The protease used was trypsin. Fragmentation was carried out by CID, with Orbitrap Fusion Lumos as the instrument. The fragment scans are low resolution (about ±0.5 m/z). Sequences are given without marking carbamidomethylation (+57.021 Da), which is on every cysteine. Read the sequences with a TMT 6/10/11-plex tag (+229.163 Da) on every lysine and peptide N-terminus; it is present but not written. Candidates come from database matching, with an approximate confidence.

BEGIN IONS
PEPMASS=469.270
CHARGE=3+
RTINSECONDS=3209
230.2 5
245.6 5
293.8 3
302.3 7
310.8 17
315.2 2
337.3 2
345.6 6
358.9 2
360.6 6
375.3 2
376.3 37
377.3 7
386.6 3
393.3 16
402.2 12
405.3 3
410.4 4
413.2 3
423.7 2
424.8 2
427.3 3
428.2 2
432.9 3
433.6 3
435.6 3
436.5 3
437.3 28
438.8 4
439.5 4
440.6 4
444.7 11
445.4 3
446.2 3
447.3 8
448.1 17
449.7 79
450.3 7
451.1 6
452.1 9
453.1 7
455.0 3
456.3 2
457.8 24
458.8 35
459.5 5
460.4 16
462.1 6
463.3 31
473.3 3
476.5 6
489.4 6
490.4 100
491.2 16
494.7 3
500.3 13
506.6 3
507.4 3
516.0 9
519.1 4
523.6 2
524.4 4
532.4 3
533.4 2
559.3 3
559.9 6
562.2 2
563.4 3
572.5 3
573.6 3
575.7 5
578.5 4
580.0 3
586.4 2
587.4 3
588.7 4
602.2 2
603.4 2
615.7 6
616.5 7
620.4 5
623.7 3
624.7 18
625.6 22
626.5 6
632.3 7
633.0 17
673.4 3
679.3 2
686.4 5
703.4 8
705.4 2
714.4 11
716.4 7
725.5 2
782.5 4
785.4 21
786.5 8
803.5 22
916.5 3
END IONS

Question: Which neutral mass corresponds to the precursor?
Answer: The neutral mass is 1404.788 Da, from (m/z − 1.00728) × 3.

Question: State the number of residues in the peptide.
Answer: The peptide has 8 residues.

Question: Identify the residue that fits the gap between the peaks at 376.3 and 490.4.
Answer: Difference 114.1, in line with asparagine (N) (residue mass 114.0).

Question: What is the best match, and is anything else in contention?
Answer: DLEESINK (0.98)

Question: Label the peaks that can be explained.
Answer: 376.3 = y1 | 490.4 = y2 | 587.4 = b3 | 716.4 = b4 | 803.5 = b5 | 402.2 = b5++ | 916.5 = b6 | 458.8 = b6++ | 516.0 = b7++ | 785.4 = b5-H2O | 393.3 = b5-H2O++ | 449.7 = b6-H2O++ | 463.3 = precursor-H2O+++ | 377.3 = y1 isotope | 491.2 = y2 isotope | 786.5 = b5-H2O isotope

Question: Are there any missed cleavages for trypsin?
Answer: Zero missed sites.

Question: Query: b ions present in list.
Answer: b3, b4, b5, b6 and b7.

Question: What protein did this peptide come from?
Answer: CLIP-associating protein 1 (CLASP1, Q7Z460), residues 319 to 326.

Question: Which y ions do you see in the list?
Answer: y1 and y2.